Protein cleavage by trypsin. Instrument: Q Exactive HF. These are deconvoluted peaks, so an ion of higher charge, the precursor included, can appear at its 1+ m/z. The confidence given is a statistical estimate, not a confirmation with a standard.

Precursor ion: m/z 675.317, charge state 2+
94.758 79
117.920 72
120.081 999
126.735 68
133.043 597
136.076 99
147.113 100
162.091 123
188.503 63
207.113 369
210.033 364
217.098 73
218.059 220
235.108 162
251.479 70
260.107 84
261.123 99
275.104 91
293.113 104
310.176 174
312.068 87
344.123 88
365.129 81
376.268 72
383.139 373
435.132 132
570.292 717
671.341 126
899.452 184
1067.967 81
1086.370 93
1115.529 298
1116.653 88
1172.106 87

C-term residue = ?
Lysine, written K.

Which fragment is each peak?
{"120.08": "immonium F", "136.08": "immonium Y", "147.11": "y1", "207.11": "a2", "217.10": "b2-H2O", "235.11": "b2", "261.12": "int PY", "310.18": "y2", "570.29": "y4", "671.34": "y5", "899.45": "y7", "1115.53": "y9"}

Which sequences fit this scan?
#1 FSSEDLTPYYK 0.99

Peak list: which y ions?
y1, y2, y4, y5, y7 and y9.

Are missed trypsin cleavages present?
Missed cleavages: none.

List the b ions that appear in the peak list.
b2.